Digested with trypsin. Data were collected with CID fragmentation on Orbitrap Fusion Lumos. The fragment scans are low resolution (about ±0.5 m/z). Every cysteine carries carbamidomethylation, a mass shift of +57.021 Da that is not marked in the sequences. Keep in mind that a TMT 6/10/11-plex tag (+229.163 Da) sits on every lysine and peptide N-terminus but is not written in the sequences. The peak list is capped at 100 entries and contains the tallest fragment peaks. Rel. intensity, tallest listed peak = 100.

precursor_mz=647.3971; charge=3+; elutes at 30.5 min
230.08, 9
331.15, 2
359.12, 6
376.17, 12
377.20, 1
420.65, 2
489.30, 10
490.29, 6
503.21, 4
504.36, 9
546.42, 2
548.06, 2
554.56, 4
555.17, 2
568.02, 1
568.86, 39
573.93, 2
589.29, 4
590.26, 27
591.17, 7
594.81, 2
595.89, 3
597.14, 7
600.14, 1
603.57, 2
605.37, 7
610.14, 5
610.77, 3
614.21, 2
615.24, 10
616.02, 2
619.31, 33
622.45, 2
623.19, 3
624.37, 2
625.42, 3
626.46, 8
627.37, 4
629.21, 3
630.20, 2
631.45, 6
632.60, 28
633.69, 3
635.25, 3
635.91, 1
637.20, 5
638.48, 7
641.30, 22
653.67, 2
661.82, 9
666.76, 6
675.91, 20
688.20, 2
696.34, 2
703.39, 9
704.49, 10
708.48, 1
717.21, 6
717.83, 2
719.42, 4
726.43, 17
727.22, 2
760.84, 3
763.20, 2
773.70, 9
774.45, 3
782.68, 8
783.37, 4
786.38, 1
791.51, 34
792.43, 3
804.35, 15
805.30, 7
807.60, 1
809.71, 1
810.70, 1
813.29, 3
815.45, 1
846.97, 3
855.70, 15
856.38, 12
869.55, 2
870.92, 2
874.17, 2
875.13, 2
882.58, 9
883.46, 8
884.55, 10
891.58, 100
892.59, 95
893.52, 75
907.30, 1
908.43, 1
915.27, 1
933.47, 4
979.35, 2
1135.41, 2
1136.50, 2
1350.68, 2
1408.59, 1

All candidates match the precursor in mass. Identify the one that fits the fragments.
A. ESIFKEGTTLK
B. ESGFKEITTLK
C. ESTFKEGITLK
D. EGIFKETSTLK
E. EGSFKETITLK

E (EGSFKETITLK). Number of matched b and y ions: 11 for A, 17 for B, 14 for C, 12 for D and 19 for E.

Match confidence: 0.99
Peak assignments:
| m/z | ion |
|---|---|
| 376.17 | y1 |
| 377.20 | y1+i |
| 489.30 | y2 |
| 503.21 | b3 |
| 504.36 | b5^2 |
| 568.86 | b6^2 |
| 590.26 | y3 |
| 591.17 | y3+i |
| 619.31 | b7^2 |
| 641.30 | prec-H2O^3 |
| 666.76 | b8-H2O^2 |
| 675.91 | b8^2 |
| 703.39 | y4 |
| 719.42 | y8^2 |
| 726.43 | b9^2 |
| 791.51 | y10^2 |
| 804.35 | y5 |
| 805.30 | y5+i |
| 933.47 | y6 |
| 1350.68 | b8 |